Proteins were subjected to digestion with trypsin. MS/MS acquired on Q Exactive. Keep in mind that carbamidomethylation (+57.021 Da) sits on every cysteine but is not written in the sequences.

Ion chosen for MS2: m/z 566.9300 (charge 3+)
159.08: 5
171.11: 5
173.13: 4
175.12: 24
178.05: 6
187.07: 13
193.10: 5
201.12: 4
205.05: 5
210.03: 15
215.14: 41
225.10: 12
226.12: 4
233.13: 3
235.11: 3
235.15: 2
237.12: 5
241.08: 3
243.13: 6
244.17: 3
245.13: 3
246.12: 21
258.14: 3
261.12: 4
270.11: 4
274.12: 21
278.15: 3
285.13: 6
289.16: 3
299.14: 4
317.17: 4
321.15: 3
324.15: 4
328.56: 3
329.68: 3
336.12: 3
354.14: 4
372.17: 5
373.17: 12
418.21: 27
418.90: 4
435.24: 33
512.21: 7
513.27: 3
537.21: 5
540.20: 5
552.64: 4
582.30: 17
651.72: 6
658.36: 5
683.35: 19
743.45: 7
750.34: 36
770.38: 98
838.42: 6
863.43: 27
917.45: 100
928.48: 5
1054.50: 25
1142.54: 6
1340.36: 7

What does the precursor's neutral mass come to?
In daltons, 1697.768, from (m/z − 1.00728) × 3.

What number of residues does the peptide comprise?
14 amino acid residues.

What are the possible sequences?
LEGEESHFSTFPYR
Confidence: very high

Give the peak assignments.
917.45 is y7, 770.38 is y6, 215.14 is a2, 435.24 is y3, 418.21 is y3-NH3, 1054.50 is y8, 175.12 is y1, 683.35 is y5, 582.30 is y4, 187.07 is int EG, 225.10 is int SH, 285.13 is int HF, 243.13 is b2, 159.08 is int EG-CO, 372.17 is int SHF, 261.12 is int PY, 235.11 is int FS, 321.15 is y2-NH3, 245.13 is int FP, 233.13 is int PY-CO

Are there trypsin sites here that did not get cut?
None.

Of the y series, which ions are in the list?
y1, y3, y4, y5, y6, y7 and y8.